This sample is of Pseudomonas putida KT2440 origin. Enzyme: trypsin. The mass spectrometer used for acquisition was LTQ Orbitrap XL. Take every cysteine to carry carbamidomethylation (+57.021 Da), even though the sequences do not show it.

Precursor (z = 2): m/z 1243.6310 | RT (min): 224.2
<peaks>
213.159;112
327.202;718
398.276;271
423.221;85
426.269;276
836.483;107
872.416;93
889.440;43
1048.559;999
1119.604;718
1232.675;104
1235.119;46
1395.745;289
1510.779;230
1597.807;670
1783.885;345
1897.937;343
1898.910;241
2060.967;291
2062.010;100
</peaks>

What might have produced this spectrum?
- VLNVYNWSDYIAPDTIAKFEK [99%]

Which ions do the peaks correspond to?
1048.559 = y9 | 327.202 = b3 | 1119.604 = y10 | 1597.807 = y14 | 1783.885 = y15 | 1897.937 = y16 | 2060.967 = y17 | 1395.745 = y12 | 426.269 = b4 | 398.276 = a4 | 1510.779 = y13 | 213.159 = b2 | 836.483 = y7 | 1232.675 = y11 | 872.416 = b7-NH3 | 423.221 = y3 | 1235.119 = precursor-NH3++ | 889.440 = b7

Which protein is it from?
Spermidine/putrescine ABC transporter-periplasmic subunit (spuD, Q88CJ9), residues 27 to 47.